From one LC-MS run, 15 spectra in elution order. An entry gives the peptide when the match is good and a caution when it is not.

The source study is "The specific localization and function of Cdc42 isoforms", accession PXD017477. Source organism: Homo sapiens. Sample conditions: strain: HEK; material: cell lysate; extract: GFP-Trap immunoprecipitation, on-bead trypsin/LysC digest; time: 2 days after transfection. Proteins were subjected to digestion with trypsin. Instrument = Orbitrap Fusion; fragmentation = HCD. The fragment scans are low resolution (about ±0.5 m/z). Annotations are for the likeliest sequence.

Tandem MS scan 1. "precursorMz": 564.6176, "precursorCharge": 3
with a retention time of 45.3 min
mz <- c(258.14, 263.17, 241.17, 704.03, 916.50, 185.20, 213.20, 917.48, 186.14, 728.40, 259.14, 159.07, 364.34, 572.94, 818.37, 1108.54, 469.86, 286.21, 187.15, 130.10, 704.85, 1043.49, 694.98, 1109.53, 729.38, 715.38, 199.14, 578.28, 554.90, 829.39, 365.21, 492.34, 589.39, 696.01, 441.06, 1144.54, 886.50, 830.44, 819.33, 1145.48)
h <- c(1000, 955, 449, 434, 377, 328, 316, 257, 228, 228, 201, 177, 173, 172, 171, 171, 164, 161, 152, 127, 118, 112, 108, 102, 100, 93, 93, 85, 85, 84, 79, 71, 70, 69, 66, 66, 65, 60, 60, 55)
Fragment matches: y2 +PF (263.17), y3 +T (364.34), y4 +K (492.34), y5 +P (589.39), y7 +HC (829.39), y12++ (704.03), y12+++ (469.86), b2 +WV (286.21), b12++ (715.38), y12-H2O++ (694.98), a2 (258.14), immonium W (159.07)
First choice: WVPEITHHCPKTPF
Match probability: 90%
Source protein: Cell division control protein 42 homolog (CDC42, P60953); Residues: 97-110; Organism: Homo sapiens; Precursor neutral mass: 1690.831 Da

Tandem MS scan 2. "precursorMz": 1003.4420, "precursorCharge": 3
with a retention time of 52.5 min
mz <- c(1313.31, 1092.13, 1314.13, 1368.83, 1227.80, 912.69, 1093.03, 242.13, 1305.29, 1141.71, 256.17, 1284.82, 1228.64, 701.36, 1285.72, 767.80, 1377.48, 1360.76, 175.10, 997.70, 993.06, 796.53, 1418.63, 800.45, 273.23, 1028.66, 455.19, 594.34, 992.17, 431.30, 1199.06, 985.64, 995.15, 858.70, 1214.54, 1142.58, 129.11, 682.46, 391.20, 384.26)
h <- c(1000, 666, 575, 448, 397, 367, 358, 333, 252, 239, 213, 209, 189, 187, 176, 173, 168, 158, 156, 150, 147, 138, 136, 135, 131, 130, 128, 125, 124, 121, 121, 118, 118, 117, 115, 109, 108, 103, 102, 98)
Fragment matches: y1 +R (175.10), y3 +SE (391.20), y11 (1214.54), y13 +GF (1418.63), y22++ (1092.13), y23++ +V (1141.71), y24++ +D (1199.06), y25++ +G (1227.80), y26++ +N (1284.82), y27++ +G (1313.31), y28++ +Q (1377.48), b3 +AAI (256.17), b4 +Q (384.26), b7-H2O (594.34), prec-H2O+++ (997.70)
First choice: AAIQGNGDVGAAAATAHNGFSCSNCS[-18.0106]M[+15.9949]LSER
Match probability: 10%
Competing matches: AAIQGNGDVGAAAATAHNGFSCS[-18.0106]NCSM[+15.9949]LSER (prob. 10%); AAIQGNGDVGAAAATAHNGFS[-18.0106]CSNCSM[+15.9949]LSER (prob. 10%)
The site of the modification is ambiguous.
Precursor neutral mass: 3007.304 Da

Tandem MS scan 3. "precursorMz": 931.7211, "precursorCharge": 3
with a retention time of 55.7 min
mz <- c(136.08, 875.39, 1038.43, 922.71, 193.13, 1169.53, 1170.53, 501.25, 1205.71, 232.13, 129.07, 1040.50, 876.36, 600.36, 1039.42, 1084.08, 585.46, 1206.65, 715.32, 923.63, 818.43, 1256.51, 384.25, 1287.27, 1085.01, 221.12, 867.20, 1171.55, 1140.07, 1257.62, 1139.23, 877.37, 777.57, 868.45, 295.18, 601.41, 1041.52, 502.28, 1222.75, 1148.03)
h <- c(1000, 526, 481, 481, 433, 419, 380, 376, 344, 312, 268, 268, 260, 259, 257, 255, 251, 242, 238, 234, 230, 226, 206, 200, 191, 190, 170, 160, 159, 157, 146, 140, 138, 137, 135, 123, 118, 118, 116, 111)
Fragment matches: y2 +GR (232.13), y5 +GPD (501.25), y6 +V (600.36), y7 +D (715.32), y8 +C (818.43), y9 +G (875.39), y10 +Y (1038.43), y11 +M (1169.53), y11++ (585.46), y12 +S (1256.51), y16++ (868.45), y21++ (1084.08), y22++ +Q (1148.03), y23++ +N[+0.9840] (1205.71), y24++ +Y (1287.27), b2 +GY (221.12), b3 +Y (384.25), y22-H2O++ (1139.23), a2 (193.13), immonium Y (136.08), y5 isotope (502.28), y6 isotope (601.41), y9 isotope (876.36), y10 isotope (1039.42), y11 isotope (1170.53), y12 isotope (1257.62)
First choice: GYYN[+0.9840]QSEAGSHTLQSMYGCDVGPDGR
Match probability: 65%
Competing matches: GYYNQ[+0.9840]SEAGSHTLQSMYGCDVGPDGR (prob. 20%)
The site of the modification is ambiguous.
Source protein: HLA class I histocompatibility antigen, B alpha chain (HLA-B, P01889); Residues: 107-132; Organism: Homo sapiens; Precursor neutral mass: 2792.141 Da

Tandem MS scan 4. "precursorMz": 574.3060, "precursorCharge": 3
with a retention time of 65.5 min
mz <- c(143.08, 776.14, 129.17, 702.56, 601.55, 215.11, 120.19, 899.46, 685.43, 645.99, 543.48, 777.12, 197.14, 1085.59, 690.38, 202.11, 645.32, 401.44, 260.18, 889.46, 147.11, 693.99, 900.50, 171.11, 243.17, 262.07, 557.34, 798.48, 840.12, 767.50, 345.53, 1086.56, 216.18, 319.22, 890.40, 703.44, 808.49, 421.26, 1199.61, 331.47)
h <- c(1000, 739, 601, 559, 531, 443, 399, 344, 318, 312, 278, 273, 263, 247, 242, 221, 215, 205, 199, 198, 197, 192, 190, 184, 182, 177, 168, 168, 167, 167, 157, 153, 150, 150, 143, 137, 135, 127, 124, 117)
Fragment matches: y4++ (215.11), y5 +E (557.34), y6 +K (685.43), y7 +L (798.48), y8 +T (899.46), y10 +SV (1085.59), y10++ (543.48), y12++ +GF (645.32), y13++ +N (702.56), y14++ +F (776.14), b2 +GI (171.11), a2 (143.08), immonium F (120.19), y8 isotope (900.50), y10 isotope (1086.56)
First choice: GIFNGFSVTLKED[Dehydrated]GVR
Match probability: 55%
Competing matches: GIFNGFSVTLKE[Dehydrated]DGVR (prob. 35%)
The site of the modification is ambiguous.
Source protein: Solute carrier family 25 member 3 (SLC25A3, Q00325); Residues: 102-117; Organism: Homo sapiens; Precursor neutral mass: 1719.896 Da

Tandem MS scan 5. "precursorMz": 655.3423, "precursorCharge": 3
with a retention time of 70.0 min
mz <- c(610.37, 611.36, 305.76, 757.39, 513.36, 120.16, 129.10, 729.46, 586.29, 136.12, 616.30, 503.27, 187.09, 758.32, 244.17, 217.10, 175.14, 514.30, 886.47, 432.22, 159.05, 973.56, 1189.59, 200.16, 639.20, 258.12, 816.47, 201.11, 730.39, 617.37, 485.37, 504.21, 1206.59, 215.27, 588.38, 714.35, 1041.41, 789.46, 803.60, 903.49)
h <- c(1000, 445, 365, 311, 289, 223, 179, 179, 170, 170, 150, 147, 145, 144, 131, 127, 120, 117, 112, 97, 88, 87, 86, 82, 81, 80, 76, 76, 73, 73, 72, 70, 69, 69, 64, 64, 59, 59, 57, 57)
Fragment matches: y1 +R (175.14), y4 +PQL (513.36), y5 +P (610.37), y5++ (305.76), y6 +F (757.39), y7 +E (886.47), y8 +S (973.56), b3 +FFH (432.22), b3++ (217.10), b4 +A (503.27), b5 +I (616.30), b6 +I (729.46), b7 +S (816.47), b8 +S (903.49), b11 +SSE (1206.59), b4-H2O (485.37), a5 (588.38), immonium F (120.16), y4 isotope (514.30), y5 isotope (611.36), b5 isotope (617.37), b6 isotope (730.39), y6 isotope (758.32)
First choice: FFHAIISSSSEFPPQLR via the M+1 peak
Match probability: 99%
Mods: none; Matched intensity: 73%; Source protein: Neurofibromin (NF1, P21359); Residues: 1346-1362; Organism: Homo sapiens; Precursor neutral mass: 1963.005 Da (M+1 peak)

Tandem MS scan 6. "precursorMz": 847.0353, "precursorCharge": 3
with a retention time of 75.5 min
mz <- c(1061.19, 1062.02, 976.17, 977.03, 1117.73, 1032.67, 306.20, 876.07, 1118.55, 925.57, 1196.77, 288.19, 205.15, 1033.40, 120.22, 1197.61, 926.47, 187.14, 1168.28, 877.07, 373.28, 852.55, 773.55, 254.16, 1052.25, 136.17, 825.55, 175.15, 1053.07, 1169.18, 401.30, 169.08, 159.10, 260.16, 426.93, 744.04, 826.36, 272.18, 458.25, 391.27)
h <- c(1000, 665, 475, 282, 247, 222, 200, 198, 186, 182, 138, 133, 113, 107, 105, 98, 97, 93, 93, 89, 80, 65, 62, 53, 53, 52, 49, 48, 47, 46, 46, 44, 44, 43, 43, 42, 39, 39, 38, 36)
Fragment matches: y1 +R (175.15), y14++ (876.07), y15++ +V (925.57), y16++ +T (976.17), y17++ +L (1032.67), y18++ +G (1061.19), y19++ +L (1117.73), y20++ +T (1168.28), y21++ +G (1196.77), b2 +FG (205.15), b3 +T (306.20), y13-H2O++ (825.55), b2-H2O (187.14), b3-H2O (288.19), b4-H2O (401.30), b5-H2O (458.25), a4 (391.27), immonium F (120.22), immonium Y (136.17)
First choice: FGTLGLTVT[-18.0106]YCCRGEEENMMM[+15.9949]R
Match probability: 10%
Competing matches: FGTLGLTVTYCCRGE[-18.0106]EENM[+15.9949]MMR (prob. 10%); FGTLGLTVTYCCRGEE[-18.0106]ENM[+15.9949]MMR (prob. 10%); FGTLGLTVTYCCRGEEE[-18.0106]NM[+15.9949]MMR (prob. 10%)
The site of the modification is ambiguous.
Precursor neutral mass: 2538.084 Da

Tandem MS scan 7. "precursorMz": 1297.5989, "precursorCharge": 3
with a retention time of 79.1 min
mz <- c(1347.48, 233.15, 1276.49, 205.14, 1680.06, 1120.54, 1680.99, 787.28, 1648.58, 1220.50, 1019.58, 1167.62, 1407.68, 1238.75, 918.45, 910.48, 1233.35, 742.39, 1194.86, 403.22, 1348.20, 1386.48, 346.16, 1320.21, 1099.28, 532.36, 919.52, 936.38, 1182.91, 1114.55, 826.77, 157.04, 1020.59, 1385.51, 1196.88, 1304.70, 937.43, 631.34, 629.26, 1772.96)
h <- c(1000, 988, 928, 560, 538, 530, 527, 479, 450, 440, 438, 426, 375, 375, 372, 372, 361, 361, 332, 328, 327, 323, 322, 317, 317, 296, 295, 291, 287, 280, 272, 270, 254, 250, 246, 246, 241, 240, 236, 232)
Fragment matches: y8 (918.45), y9 +T (1019.58), y13 (1407.68), y27++ (1385.51), y32++ (1680.06), y34++ +GE (1772.96), b2 +TM (233.15), b3 +I (346.16), b4 +G (403.22), b5 +E (532.36), y1-H2O (157.04), b7-H2O (742.39), a2 (205.14), b6 or b11++ (629.26), y32-H2O+++ or y32-NH3+++ (1114.55), b10 or b21++ (1120.54), y9 isotope (1020.59)
First choice: TMIGEPMNFVHLTHIGSGEMGAGDGLAM[Oxidation]TGAVQEQMR via the M+1 peak
Match probability: 85%
Mods: oxidation on M28; Matched intensity: 42%; Source protein: CDC42 small effector protein 1 (CDC42SE1, Q9NRR8); Residues: 28-64; Organism: Homo sapiens; Precursor neutral mass: 3889.775 Da (M+1 peak)

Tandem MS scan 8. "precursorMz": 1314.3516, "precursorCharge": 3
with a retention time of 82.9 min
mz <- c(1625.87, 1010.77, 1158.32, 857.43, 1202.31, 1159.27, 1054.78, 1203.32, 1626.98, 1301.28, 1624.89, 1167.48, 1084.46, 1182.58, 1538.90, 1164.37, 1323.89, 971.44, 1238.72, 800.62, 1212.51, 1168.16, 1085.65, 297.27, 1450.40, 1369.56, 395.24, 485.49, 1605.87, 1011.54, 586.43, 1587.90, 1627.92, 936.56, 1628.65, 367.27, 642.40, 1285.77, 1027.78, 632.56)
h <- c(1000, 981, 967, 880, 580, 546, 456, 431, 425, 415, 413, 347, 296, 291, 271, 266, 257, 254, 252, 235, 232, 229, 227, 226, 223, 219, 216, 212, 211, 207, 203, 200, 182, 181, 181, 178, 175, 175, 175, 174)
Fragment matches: y5 (632.56), y7 +PA (800.62), y8 +G (857.43), y10 +AV (1027.78), y11 +G (1084.46), y16 (1625.87), y20++ (1010.77), y24++ (1202.31), b12 (1182.58), b24++ (1158.32), y11 isotope (1085.65), y16 isotope (1626.98)
First choice: AAQALSVQDKGLGGLQPAQSPPLSPEDSLGAVGPASLEQR via the M+1 peak
Match probability: 65%
Competing matches: AAQ[Deamidated]ALSVQDKGLGGLQPAQSPPLSPEDSLGAVGPASLEQR (prob. 10%); AAQALSVQDKGLGGLQ[Deamidated]PAQSPPLSPEDSLGAVGPASLEQR (prob. 10%)
The extra dalton could be deamidation or an isotope peak.
Source protein: Reduced folate transporter (SLC19A1, P41440); Residues: 480-519; Organism: Homo sapiens; Precursor neutral mass: 3940.033 Da (M+1 peak)

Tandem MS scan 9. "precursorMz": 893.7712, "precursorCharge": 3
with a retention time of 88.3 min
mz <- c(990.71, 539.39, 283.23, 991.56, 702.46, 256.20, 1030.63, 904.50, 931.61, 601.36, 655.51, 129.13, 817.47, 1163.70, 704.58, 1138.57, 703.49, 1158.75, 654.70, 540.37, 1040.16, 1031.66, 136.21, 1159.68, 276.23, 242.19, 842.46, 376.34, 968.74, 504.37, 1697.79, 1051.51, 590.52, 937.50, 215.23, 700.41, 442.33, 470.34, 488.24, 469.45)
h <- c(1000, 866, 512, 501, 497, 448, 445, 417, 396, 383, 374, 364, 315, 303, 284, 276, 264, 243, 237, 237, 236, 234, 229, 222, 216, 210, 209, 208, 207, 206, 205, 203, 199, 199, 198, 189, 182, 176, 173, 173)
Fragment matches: y4 (442.33), y5 +P (539.39), y6 +Y (702.46), y7 +D (817.47), y8 +S (904.50), y9 +F (1051.51), y10 +S (1138.57), y15 (1697.79), y18++ +PGK (990.71), y19++ +V (1040.16), b3 +AAI (256.20), b5 +VD (470.34), b6 +M (601.36), b7 +V (700.41), y2-NH3 (215.23), immonium Y (136.21), y6 isotope (703.49)
First choice: AAIVDMVPGKPMCVESFSDYPPLGR
Match probability: 90%
Precursor neutral mass: 2678.292 Da

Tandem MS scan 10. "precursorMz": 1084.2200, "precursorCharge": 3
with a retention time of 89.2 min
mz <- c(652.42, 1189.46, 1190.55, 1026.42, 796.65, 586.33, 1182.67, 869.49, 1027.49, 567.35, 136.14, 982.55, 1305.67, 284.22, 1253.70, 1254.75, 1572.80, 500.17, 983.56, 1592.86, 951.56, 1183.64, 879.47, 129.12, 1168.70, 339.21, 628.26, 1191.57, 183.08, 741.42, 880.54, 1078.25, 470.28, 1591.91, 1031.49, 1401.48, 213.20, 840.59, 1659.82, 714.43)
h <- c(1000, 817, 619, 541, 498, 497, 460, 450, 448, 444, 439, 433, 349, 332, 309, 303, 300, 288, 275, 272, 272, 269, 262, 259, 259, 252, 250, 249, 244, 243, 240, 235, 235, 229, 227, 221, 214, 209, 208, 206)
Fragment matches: y4 (500.17), y5 +Q (628.26), y6 +L (741.42), y7 +Q (869.49), y8 +L (982.55), y10 +SI (1182.67), y11 +A (1253.70), y14 +PLQ (1591.91), y14++ (796.65), y19++ (1031.49), b7 (879.47), b8 +F (1026.42), b9 +Y (1189.46), b3-H2O (339.21), a1 (129.12), immonium Y (136.14), y8 isotope (983.56), b8 isotope (1027.49), y10 isotope (1183.64), b9 isotope (1190.55), y11 isotope (1254.75), y14 isotope (1592.86)
First choice: RLSEEYTFYPDAVSPLQASILQLQHGMR via the M+1 peak
Match probability: 85%
Mods: none; Matched intensity: 59%; Source protein: Midasin (MDN1, Q9NU22); Residues: 3385-3412; Organism: Homo sapiens; Precursor neutral mass: 3249.638 Da (M+1 peak)

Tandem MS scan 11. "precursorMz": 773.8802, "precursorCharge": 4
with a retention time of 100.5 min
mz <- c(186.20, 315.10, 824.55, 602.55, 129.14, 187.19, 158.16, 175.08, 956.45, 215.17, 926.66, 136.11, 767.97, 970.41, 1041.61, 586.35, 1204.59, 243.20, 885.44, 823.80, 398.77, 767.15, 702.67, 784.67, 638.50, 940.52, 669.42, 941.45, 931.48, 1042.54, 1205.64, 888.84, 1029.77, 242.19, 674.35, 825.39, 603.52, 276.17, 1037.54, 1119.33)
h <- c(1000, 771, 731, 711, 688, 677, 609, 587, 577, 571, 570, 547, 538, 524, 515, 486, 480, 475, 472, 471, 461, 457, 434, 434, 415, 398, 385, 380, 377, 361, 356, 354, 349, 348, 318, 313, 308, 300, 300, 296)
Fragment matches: y1 +R (175.08), y7 (940.52), y8 +T (1041.61), y9 +Y (1204.59), y10++ +A (638.50), y13++ +LEE (823.80), b2 +NA (186.20), b3 +E (315.10), b10 (1119.33), b12++ +LD (674.35), immonium Y (136.11), y8 isotope (1042.54), y9 isotope (1205.64)
First choice: NAEIGN[Deamidated]KDFELDVLEEAYTTEHWLVR
Match probability: 65%
Competing matches: NAEIGNKDFELDVLEEAYTTEHWLVR via the M+1 peak (prob. 20%)
The extra dalton could be deamidation or an isotope peak.
Source protein: Dolichyl-diphosphooligosaccharide--protein glycosyltransferase subunit STT3A (STT3A, P46977); Residues: 665-690; Organism: Homo sapiens; Precursor neutral mass: 3091.492 Da

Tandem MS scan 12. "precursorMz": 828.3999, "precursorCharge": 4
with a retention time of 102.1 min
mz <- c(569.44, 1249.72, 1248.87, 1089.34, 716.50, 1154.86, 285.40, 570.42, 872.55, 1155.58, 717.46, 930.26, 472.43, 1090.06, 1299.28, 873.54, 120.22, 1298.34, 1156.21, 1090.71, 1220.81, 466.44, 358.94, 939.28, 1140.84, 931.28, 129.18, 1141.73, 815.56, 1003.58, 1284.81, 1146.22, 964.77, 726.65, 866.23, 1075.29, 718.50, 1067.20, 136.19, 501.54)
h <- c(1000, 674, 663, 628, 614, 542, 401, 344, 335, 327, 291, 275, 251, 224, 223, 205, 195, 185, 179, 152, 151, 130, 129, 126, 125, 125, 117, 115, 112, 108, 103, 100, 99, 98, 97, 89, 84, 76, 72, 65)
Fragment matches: no assignments
First choice: no confident match
Precursor neutral mass: 3309.570 Da

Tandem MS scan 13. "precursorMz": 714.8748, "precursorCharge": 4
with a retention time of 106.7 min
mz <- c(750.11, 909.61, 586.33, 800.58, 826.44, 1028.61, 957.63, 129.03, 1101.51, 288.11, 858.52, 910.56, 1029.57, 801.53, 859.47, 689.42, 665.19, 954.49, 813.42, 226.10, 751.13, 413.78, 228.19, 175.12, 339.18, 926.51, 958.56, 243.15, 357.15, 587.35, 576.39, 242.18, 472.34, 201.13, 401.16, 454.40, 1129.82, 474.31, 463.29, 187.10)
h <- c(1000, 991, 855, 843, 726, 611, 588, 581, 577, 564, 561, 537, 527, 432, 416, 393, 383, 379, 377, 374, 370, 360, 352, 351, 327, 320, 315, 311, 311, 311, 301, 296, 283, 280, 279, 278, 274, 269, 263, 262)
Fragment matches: y1 +R (175.12), y5 (576.39), y6 +L (689.42), y7 +H (826.44), y7++ (413.78), y8 +Q (954.49), y9 +F (1101.51), y13++ (750.11), y14++ +T (800.58), y16++ +SM (909.61), y20++ (1129.82), b3 +MPQ (357.15), b8++ (463.29), y2-H2O (228.19), b3-H2O (339.18), b8-H2O++ (454.40), a2 (201.13)
First choice: MPQLKPETISMTGLNLFQHLCNLAR via the M+1 peak
Match probability: 90%
Source protein: Ubiquitin carboxyl-terminal hydrolase 34 (USP34, Q70CQ2); Residues: 1057-1081; Organism: Homo sapiens; Precursor neutral mass: 2855.470 Da (M+1 peak)

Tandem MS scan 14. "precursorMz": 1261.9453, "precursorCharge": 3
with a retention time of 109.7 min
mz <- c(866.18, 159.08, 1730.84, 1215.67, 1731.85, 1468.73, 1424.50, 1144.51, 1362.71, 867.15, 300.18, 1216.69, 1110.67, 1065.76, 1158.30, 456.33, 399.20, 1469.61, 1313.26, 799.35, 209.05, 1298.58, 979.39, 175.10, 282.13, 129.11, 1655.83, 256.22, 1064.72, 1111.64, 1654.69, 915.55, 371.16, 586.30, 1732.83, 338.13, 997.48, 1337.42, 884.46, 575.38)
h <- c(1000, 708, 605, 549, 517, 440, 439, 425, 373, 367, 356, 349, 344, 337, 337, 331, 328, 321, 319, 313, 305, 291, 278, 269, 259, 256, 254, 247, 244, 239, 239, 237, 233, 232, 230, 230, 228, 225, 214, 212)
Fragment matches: y1 +R (175.10), y5 (575.38), y7 +SH (799.35), y10 +TED (1144.51), y11 +A (1215.67), y12 +F (1362.71), y16 (1730.84), y17++ +V (915.55), y21++ (1158.30), y25++ (1337.42), b2 +AH (209.05), b3 +E (338.13), b7++ (399.20), b8 +S (884.46), b9 +I (997.48), b12 +LGM (1298.58), b14 +GL (1468.73), b15 +W (1654.69), y2-H2O (256.22), b9-H2O (979.39), immonium W (159.08), y11 isotope (1216.69), b14 isotope (1469.61), b15 isotope (1655.83), y16 isotope (1731.85)
First choice: AHETWGDSILGMGLWPDSVPSALFATEDSHLSTVR via the M+1 peak
Match probability: 99%
Mods: none; Matched intensity: 62%; Source protein: Midasin (MDN1, Q9NU22); Residues: 2421-2455; Organism: Homo sapiens; Precursor neutral mass: 3782.814 Da (M+1 peak)

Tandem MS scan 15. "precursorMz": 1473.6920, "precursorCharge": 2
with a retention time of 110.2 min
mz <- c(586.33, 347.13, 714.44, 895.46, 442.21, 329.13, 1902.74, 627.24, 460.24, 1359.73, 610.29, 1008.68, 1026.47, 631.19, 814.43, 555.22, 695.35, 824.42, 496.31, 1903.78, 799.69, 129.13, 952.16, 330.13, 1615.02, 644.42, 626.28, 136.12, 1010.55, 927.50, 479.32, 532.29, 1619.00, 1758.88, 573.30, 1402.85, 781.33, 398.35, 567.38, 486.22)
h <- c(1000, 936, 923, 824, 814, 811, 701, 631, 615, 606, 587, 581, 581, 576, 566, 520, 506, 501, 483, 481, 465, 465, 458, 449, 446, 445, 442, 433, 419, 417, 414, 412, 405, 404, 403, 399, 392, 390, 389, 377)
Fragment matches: y4 (479.32), y5 +M (610.29), y7 +TL (824.42), y8 +A (895.46), y12 (1359.73), y17 (1902.74), y17++ (952.16), b3 +MNT (347.13), b4 +L (460.24), b5 +L (573.30), b6 +A (644.42), b17 (1758.88), y1-H2O (129.13), b3-H2O (329.13), b4-H2O (442.21), b5-H2O (555.22), b6-H2O (626.28), b6-NH3 (627.24), b9-NH3 (927.50), b10-NH3 (1026.47), immonium Y (136.12), y17 isotope (1903.78)
First choice: MNTLLANGEVPGLFEGDEYATLMTQCK via the M+1 peak
Match probability: 85%
Source protein: Cytoplasmic dynein 1 heavy chain 1 (DYNC1H1, Q14204); Residues: 3008-3034; Organism: Homo sapiens; Precursor neutral mass: 2945.369 Da (M+1 peak)